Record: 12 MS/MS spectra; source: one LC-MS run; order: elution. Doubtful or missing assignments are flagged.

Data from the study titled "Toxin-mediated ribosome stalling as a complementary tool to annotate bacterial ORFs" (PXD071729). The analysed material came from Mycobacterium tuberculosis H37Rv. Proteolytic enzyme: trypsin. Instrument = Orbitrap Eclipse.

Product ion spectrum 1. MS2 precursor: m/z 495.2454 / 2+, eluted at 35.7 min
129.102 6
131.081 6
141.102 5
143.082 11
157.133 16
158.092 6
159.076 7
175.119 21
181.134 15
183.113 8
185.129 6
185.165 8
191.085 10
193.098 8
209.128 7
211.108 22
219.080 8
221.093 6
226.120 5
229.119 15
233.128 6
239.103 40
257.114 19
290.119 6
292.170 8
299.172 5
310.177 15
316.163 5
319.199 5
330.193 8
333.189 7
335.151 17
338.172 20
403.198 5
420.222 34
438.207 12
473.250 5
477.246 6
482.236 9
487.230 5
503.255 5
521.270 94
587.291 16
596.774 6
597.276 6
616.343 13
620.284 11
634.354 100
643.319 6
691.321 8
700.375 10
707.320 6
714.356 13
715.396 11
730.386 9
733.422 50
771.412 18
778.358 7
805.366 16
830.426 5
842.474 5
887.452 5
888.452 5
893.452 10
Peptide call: SMAINGSGPR
Est. probability: 0.90
Elemental formula: C39H68N14O14S
Theoretical neutral mass: 988.4760 Da
Intensity explained: 12%
Cleavages seen: 5 of 9
From protein: L-asparagine permease 2 (ansP2, P9WQM7)
Protein positions: 324-333
Order not fixed by the main ion series: S1-M2, G6-P9
Peak assignments:
y1	175.119
y8	771.412
y6	587.291
a2	191.085
y7	700.375
b2	219.080
y1-NH3	158.092
b3	290.119
y5	473.250
b4	403.198
Probably mixed in: TGDGPLEATK (2+, m/z 494.75): b2 159.076, y3 319.199, y7 715.396, y8 830.426, y9 887.452

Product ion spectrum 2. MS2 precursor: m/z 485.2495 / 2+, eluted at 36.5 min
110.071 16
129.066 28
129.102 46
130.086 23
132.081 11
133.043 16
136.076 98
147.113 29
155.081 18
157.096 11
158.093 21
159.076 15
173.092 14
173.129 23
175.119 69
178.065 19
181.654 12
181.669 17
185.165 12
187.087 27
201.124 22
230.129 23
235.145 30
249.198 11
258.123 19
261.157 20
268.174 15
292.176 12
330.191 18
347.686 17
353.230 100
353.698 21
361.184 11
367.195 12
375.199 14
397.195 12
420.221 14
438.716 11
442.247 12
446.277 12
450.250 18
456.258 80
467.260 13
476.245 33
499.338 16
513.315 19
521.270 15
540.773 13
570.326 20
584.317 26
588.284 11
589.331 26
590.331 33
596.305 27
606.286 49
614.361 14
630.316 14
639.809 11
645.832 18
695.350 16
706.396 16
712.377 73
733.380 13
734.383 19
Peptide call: AWQQPSPR
Est. probability: 0.95
Elemental formula: C43H64N14O12
Theoretical neutral mass: 968.4828 Da
Intensity explained: 25%
Cleavages seen: 4 of 7
From protein: Conserved protein (Rv1194c, O05296)
Protein positions: 2-9
Order not fixed by the main ion series: A1-W2, P5-P7
Peak assignments:
y4	456.258
y6	712.377
y1	175.119
precursor-H2O++	476.245
y5	584.317
a2	230.129
y1-NH3	158.093
b2	258.123
y6-H2O++	347.686
y6-NH3	695.350

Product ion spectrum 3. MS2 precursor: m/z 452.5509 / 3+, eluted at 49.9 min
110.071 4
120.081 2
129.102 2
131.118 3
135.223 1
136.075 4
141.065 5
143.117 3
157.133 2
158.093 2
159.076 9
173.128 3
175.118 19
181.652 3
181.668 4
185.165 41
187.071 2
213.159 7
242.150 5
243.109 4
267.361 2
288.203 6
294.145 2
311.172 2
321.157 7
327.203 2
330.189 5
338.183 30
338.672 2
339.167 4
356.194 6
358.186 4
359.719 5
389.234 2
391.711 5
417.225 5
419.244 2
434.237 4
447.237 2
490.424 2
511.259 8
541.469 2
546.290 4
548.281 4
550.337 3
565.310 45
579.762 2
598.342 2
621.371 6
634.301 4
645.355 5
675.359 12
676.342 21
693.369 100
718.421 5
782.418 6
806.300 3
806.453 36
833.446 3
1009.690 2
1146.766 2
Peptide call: DAMQQHVEELR
Est. probability: 0.90
Elemental formula: C55H90N18O20S
Theoretical neutral mass: 1354.6299 Da
Intensity explained: 14%
Cleavages seen: 6 of 10
From protein: Probable aldehyde dehydrogenase NAD dependent AldA (Aldehyde dehydrogenase [NAD+]) (aldA, I6X9R9)
Protein positions: 79-89
Order not fixed by the main ion series: D1-A2, M3-Q5
Peak assignments:
y1	175.118
a2	159.076
y8-NH3++	511.259
y2	288.203
y6	782.418
y5	645.355
y6++	391.711
y4	546.290
Imm-H	110.071
b2	187.071
y1-NH3	158.093

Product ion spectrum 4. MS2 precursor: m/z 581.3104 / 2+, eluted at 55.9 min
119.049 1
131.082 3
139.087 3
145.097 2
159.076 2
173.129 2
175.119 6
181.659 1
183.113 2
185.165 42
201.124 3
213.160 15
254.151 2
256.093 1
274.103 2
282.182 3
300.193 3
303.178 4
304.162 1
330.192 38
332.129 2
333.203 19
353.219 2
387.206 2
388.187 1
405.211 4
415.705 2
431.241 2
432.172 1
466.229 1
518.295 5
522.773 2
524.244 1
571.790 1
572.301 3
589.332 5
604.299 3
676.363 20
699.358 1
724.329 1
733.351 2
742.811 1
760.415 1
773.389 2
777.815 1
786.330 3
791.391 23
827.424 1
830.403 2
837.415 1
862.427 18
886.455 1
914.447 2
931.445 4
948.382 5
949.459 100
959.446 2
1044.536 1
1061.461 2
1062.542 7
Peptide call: VLSADSALTER
Est. probability: 0.99
Elemental formula: C48H84N14O19
Theoretical neutral mass: 1160.6037 Da
Intensity explained: 71%
Cleavages seen: 10 of 10
From protein: LexA repressor (lexA, P9WHR7)
Protein positions: 20-30
Order not fixed by the main ion series: none
Peak assignments:
y9	949.459
a2	185.165
y7	791.391
y6	676.363
y8	862.427
b2	213.160
y10	1062.542
y1	175.119
y4	518.295
y5	589.332
y9-H2O	931.445
y3	405.211
internal-LS	201.124
b3	300.193
internal-SA-CO	131.082
precursor-H2O++	572.301
b3-H2O	282.182
internal-LS-CO	173.129
internal-LS-H2O	183.113
internal-SAD	274.103
internal-SA	159.076
y10-H2O++	522.773
b4-H2O	353.219
y9-H2O++	466.229
y10-H2O	1044.536
y3-NH3	388.187
y2	304.162
internal-SAD-H2O	256.093
Probably mixed in: RLWENAGSPEVDTNR (3+, m/z 581.95): b5 699.358, y6 733.351, y7 830.403, b8 914.447

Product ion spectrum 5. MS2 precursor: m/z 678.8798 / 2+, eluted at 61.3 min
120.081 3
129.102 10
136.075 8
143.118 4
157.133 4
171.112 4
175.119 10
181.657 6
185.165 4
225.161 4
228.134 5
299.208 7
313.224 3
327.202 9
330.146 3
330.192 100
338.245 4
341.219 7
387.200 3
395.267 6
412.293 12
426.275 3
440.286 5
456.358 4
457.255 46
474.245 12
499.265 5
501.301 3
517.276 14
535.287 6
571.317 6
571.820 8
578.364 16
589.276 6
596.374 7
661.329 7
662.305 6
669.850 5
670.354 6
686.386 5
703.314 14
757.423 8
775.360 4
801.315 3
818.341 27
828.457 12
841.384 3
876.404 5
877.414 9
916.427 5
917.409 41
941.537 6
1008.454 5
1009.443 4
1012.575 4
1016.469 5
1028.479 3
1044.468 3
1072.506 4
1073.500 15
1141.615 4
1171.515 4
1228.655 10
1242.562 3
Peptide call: KSEALAASVLPDR
Est. probability: 0.90
Elemental formula: C58H101N17O20
Theoretical neutral mass: 1355.7409 Da
Intensity explained: 14%
Cleavages seen: 9 of 12
From protein: Small ribosomal subunit protein uS5 (rpsE, P9WH33)
Protein positions: 206-218
Order not fixed by the main ion series: S8-L10, P11-D12
Peak assignments:
y8	828.457
y12	1228.655
y1	175.119
y7	757.423
y11++ iso1	571.820
y11++	571.317
precursor-NH3++	670.354
y9	941.537
y6	686.386
y10	1012.575
y11	1141.615
y3	387.200

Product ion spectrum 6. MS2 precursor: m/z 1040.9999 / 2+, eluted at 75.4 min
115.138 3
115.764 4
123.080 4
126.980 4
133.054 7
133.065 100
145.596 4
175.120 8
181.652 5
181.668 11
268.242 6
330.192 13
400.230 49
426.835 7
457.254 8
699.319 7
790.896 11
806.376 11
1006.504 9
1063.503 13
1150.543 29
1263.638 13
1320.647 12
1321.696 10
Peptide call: IANDSPYGLSGTVYGADPQR
Est. probability: 0.90
Elemental formula: C90H137N25O32
Theoretical neutral mass: 2079.9861 Da
Intensity explained: 44%
Cleavages seen: 9 of 19
From protein: Probable aldehyde dehydrogenase NAD dependent AldA (Aldehyde dehydrogenase [NAD+]) (aldA, I6X9R9)
Protein positions: 412-431
Order not fixed by the main ion series: I1-S5, P6-Y7, T12-V13, Y14-D17, P18-Q19
Peak assignments:
y3	400.230
y11	1150.543
y10	1063.503
y12	1263.638
y13	1320.647
y7	806.376
y15++	790.896
y9	1006.504
y1	175.120

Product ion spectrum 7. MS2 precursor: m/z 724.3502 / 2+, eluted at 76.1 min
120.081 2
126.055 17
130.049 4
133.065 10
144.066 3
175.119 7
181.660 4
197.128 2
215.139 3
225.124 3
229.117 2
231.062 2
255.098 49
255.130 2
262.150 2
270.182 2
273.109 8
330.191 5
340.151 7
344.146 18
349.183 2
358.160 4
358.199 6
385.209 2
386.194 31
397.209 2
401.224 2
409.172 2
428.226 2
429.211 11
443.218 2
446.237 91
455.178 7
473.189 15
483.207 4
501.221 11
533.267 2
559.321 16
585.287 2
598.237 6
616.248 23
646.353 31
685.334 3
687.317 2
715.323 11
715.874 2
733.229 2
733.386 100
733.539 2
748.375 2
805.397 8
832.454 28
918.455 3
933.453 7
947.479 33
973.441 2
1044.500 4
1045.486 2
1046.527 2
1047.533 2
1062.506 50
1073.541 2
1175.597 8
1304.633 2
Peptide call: [Acetyl]-TELDDVSSLPSSR
Est. probability: 0.99
Elemental formula: C59H98N16O26
Theoretical neutral mass: 1446.6838 Da
Intensity explained: 85%
Cleavages seen: 12 of 12
Order not fixed by the main ion series: none
Peak assignments:
y7	733.386
y4	446.237
y10	1062.506
b2-H2O	255.098
y9	947.479
b3	386.194
y6	646.353
y8	832.454
b5	616.248
internal-LDD	344.146
y5	559.321
internal-ELDD	473.189
y4-NH3	429.211
b6	715.323
b4	501.221
b2	273.109
y11	1175.597
internal-ELD-H2O	340.151
y1	175.119
a3	358.199
b5-H2O	598.237
internal-ELD	358.160
y10-H2O	1044.500
b4-H2O	483.207
b1	144.066
y4-H2O	428.226
y2	262.150
internal-LD	229.117
a6	687.317
y10-NH3	1045.486
internal-DD	231.062
internal-SSLP	385.209
internal-LDDV	443.218
y12	1304.633
y3	349.183

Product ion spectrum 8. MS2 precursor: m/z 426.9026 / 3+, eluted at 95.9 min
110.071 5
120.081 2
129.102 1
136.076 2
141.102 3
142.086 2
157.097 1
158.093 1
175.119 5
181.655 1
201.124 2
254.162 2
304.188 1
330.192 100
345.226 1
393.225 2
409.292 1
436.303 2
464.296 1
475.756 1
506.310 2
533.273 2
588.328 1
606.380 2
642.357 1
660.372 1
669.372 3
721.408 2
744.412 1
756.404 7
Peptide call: IAPPFAELGHAR
Est. probability: 0.60
Lower-ranked matches: VLDIDDLYRR selected as M+1 (0.20)
The fragments do not clearly separate these candidates.
Peak assignments (first sequence):
y1	175.119
Imm-H	110.071
Imm-F	120.081
y1-NH3	158.093

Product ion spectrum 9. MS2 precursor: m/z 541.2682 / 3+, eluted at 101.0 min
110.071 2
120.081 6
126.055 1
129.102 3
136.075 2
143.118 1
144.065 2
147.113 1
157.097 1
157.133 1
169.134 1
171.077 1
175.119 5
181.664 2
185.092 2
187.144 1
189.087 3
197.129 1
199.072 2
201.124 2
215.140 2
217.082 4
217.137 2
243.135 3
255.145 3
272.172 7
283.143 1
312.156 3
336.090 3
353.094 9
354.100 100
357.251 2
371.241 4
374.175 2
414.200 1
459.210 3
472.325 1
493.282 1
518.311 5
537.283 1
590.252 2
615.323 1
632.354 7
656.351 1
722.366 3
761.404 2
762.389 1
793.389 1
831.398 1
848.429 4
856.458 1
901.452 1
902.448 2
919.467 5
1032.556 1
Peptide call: DTLEMIASENFVPR
Est. probability: 0.99
Elemental formula: C70H112N18O24S
Theoretical neutral mass: 1620.7818 Da
Intensity explained: 31%
Cleavages seen: 11 of 13
From protein: Serine hydroxymethyltransferase 1 (glyA1, P9WGI9)
Protein positions: 37-50
Order not fixed by the main ion series: D1-T2, L3-E4
Peak assignments:
y2	272.172
y5	632.354
Imm-F	120.081
y8	919.467
y1	175.119
y4	518.311
y3	371.241
y7	848.429
b2	217.082
b4	459.210
a2	189.087
b3-H2O	312.156
y2-NH3	255.145
y6	761.404
y8-NH3	902.448
b5	590.252
b2-H2O	199.072
internal-LEM	374.175
y9	1032.556
y8-H2O	901.452
y7-NH3	831.398
y5-NH3	615.323

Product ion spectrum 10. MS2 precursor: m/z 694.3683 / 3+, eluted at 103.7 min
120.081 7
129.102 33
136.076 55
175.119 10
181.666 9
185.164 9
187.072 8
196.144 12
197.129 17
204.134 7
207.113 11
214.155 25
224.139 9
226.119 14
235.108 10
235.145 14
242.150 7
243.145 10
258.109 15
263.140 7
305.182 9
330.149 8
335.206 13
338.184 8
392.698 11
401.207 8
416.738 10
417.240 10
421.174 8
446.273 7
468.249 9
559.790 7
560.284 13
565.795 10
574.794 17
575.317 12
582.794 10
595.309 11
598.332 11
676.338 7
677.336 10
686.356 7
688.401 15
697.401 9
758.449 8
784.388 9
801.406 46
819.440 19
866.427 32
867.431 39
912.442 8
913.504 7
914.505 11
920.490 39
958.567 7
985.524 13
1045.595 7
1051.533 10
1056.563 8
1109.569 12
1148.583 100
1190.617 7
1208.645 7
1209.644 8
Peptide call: QAAEELAAQLAALPQQC[Carbamidomethyl]LR
Est. probability: 0.90
Elemental formula: C88H149N27O29S
Theoretical neutral mass: 2080.0735 Da
Intensity explained: 13%
Cleavages seen: 6 of 18
From protein: Probable enoyl-CoA hydratase EchA5 (Enoyl hydrase) (Unsaturated acyl-CoA hydratase) (Crotonase) (echA5, I6Y4E8)
Protein positions: 186-204
Order not fixed by the main ion series: Q1-A8, A12-L13, P14-L18
Peak assignments:
y6	801.406
y8	985.524
y6-NH3++	392.698
a3	243.145
y1	175.119
b8	784.388
b9	912.442
y9	1056.563
y6++	401.207
Probably mixed in: QLPMTMLETIGR (2+, m/z 695.37): b2 242.150, y4 446.273, y5 575.317, y6 688.401, y7 819.440, y8 920.490, y9 1051.533, y10 1148.583

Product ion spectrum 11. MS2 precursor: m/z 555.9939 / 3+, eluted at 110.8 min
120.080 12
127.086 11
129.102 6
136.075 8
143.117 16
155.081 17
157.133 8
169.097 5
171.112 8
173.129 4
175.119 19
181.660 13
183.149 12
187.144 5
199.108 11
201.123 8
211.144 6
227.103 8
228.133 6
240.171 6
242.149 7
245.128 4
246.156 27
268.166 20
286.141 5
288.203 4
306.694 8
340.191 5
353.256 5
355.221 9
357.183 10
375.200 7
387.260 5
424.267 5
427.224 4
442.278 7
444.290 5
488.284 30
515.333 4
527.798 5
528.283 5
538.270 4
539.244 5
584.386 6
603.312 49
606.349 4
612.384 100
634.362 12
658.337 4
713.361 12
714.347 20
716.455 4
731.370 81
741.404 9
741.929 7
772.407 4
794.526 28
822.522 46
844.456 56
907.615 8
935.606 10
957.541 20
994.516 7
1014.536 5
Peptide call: RLATLGPLLQDLEAR
Est. probability: 0.99
Elemental formula: C73H128N22O22
Theoretical neutral mass: 1664.9574 Da
Intensity explained: 75%
Cleavages seen: 10 of 14
From protein: Putative ligase Rv1013 (pks16, O05598)
Protein positions: 358-372
Order not fixed by the main ion series: R1-T4, L5-G6
Peak assignments:
b6	612.384
y6	731.370
y7	844.456
y5	603.312
b8	822.522
y4	488.284
a8	794.526
y2	246.156
y6-NH3	714.347
internal-LGP	268.166
y8	957.541
y1	175.119
internal-GP	155.081
internal-LG-CO	143.117
y6-H2O	713.361
internal-PL-CO	183.149
b2-NH3++	127.086
b9	935.606
b7++	355.221
internal-LG	171.112
b6++	306.694
a9	907.615
internal-LQ	242.149
b4	442.278
y3	375.200
internal-PL	211.144
a6	584.386
y9++	527.798
b4-H2O	424.267

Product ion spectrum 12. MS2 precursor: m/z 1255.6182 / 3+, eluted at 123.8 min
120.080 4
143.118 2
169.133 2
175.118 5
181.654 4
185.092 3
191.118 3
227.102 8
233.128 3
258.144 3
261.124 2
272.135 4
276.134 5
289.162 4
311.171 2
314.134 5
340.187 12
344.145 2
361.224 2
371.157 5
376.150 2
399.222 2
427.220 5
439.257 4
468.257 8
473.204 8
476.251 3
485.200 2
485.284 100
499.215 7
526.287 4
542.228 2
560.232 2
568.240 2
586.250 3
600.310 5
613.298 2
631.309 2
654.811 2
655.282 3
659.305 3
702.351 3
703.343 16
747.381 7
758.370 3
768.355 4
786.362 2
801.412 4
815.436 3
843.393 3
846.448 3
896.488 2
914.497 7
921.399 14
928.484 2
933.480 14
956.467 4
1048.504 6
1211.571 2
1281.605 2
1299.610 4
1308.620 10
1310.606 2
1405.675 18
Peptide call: AFGISPELVPSGEQSSLGLLDDFPPYDSVFDPVNR
Est. probability: 0.90
Elemental formula: C171H254N40O56
Theoretical neutral mass: 3763.8257 Da
Intensity explained: 82%
Cleavages seen: 16 of 34
From protein: Probable uroporphyrin-III C-methyltransferase HemD (Uroporphyrinogen III methylase) (Urogen III methylase) (SUMT) (Urogen III methylase) (UROM) (hemD, Q6MX34)
Protein positions: 396-430
Order not fixed by the main ion series: A1-G3, I4-S5, P6-E7, P10-F23, P32-V33
Peak assignments:
y4	485.284
y12	1405.675
y12++	703.343
y8	933.480
internal-PEL	340.187
y11	1308.620
internal-PPYD	473.204
y4-NH3	468.257
internal-PE	227.102
y6	747.381
internal-PSGEQ	499.215
b9	914.497
y9	1048.504
y5	600.310
y1	175.118
internal-ISPE	427.220
internal-PSGE	371.157
internal-SPE	314.134
b3	276.134
y13-NH3++	768.355
y2-NH3	272.135
y2	289.162
Imm-F	120.080
internal-PELV	439.257
b8	815.436
a2	191.118
y7	846.448
internal-PY-CO	233.128
internal-SP	185.092
internal-GIS	258.144
internal-PPYDSV	659.305
internal-PSGEQS	586.250
b7	702.351
b5	476.251
internal-PYD	376.150
internal-LDD	344.145
y10	1211.571
b9-H2O	896.488
internal-PVN	311.171
y11++	654.811
internal-PY	261.124
internal-GLLD	399.222
internal-PPYDS	560.232